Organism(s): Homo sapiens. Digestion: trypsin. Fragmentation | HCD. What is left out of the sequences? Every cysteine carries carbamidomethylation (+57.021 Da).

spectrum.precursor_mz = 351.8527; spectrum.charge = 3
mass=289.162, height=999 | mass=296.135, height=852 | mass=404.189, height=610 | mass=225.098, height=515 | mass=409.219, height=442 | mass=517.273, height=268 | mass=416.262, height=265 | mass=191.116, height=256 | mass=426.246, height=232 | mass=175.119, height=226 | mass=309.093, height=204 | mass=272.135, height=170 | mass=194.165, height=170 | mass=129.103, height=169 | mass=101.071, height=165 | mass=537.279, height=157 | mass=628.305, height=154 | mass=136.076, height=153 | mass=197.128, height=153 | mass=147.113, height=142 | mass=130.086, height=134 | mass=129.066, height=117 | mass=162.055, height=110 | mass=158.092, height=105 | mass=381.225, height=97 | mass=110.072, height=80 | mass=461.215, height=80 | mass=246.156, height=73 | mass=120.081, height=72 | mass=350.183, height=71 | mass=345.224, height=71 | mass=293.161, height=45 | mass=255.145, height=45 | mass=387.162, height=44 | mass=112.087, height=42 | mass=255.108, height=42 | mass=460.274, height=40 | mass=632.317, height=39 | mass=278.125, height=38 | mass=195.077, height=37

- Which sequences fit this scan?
  SHALQLN[Deamidated]NR (confidence 0.99)

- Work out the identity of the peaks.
  175.119 -> y1 | 289.162 -> y2 | 404.189 -> y3 | 517.273 -> y4 | 225.098 -> b2 | 296.135 -> b3 | 409.219 -> b4 | 537.279 -> b5 | 158.092 -> y1-NH3 | 272.135 -> y2-NH3 | 387.162 -> y3-NH3 | 628.305 -> y5-NH3 | 278.125 -> b3-H2O | 381.225 -> a4 | 101.071 -> immonium Q | 110.072 -> immonium H | 112.087 -> immonium R-NH3

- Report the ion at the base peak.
  The ion at m/z 289.162 is y2, corresponding to the last 2 residues (NR), charge 1+.

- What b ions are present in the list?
  b2, b3, b4 and b5.

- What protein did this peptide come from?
  Complement C4-A (C4A, P0C0L4), residues 1341 to 1349 (not unique: other genes encoding it, 1).

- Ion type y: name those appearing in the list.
  y1, y2, y3 and y4.